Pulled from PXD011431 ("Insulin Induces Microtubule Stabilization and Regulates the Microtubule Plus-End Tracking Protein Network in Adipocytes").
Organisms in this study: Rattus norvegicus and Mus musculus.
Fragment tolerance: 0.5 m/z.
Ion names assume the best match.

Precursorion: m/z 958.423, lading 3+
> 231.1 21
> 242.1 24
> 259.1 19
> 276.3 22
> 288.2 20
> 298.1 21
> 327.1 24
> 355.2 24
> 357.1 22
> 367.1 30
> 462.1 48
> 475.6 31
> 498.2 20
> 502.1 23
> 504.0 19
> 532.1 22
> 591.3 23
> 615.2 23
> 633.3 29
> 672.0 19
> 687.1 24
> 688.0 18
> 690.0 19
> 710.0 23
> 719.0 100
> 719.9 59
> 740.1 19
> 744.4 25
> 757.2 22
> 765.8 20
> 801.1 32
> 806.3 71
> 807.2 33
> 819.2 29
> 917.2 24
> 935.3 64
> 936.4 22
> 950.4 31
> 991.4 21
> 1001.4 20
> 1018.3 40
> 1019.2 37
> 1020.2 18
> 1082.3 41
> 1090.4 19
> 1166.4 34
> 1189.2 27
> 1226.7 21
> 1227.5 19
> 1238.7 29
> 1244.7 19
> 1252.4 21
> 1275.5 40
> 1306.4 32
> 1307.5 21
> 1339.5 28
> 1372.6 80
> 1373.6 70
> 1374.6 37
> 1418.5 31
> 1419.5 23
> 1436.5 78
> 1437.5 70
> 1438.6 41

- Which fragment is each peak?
  462.1,y4+
806.3,y8+
935.3,y9+ +E
1082.3,y10+ +M[Oxidation]
1252.4,y12+ +GL
1339.5,y13+ +S
1436.5,y14+ +P
719.0,y14++
1372.6,y27++
950.4,b9+
1166.4,b11+ +SE
917.2,y9-H2O+
298.1,b3-H2O+
532.1,b5-H2O+
1306.4,b13-H2O+
231.1,a2+
259.1,b2+ or y2-NH3+
819.2,b8-H2O+ or y16++
807.2,y8+ iso1
936.4,y9+ iso1
1307.5,b13-H2O+ iso1

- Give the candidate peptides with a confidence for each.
  EEGSFTEGLSEASLPSGLM[Oxidation]EGSAEDAEK
Assignment confidence: high
Not ruled out: none close

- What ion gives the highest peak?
  The ion y14++ gives the peak at m/z 719.0; it corresponds to the last 14 residues (PSGLMEGSAEDAEK), charge 2+.